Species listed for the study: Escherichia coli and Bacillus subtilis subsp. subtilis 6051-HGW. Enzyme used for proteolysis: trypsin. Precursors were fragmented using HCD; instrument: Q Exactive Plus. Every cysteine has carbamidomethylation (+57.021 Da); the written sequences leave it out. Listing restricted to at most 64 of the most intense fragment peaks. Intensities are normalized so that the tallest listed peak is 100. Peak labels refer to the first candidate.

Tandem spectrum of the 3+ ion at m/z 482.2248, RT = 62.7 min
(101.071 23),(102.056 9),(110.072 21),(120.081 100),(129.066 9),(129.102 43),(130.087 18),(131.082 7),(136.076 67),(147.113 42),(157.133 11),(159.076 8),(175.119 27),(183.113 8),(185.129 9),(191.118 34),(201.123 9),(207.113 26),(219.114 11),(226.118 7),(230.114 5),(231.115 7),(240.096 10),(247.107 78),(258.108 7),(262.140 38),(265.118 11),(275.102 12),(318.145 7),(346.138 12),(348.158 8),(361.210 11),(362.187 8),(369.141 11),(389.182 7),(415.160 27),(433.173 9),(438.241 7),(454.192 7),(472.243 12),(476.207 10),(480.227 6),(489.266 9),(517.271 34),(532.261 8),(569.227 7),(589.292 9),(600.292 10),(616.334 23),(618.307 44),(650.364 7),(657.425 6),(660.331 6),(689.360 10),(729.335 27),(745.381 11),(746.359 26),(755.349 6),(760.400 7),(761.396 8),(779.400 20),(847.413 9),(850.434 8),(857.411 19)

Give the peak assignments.
120.081 [immonium F] | 136.076 [immonium Y] | 618.307 [y5] | 129.102 [y1-H2O] | 147.113 [y1] | 262.140 [y2] | 729.335 [y6-NH3] | 746.359 [y6] | 101.071 [immonium Q] | 130.087 [y1-NH3] | 346.138 [b3-H2O] | 275.102 [b2-H2O] | 472.243 [y4-NH3] | 361.210 [y3] | 265.118 [a2] | 240.096 [QE-H2O internal] | 600.292 [y5-H2O] | 102.056 [a1] | 433.173 [b4-H2O] | 489.266 [y4] | 847.413 [y7] | 159.076 [AS internal] | 532.261 [y9-H2O²⁺] | 131.082 [AS-CO internal] | 258.108 [QE internal] | 230.114 [TQ internal]

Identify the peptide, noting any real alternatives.
EYASFTQEQVDK - secure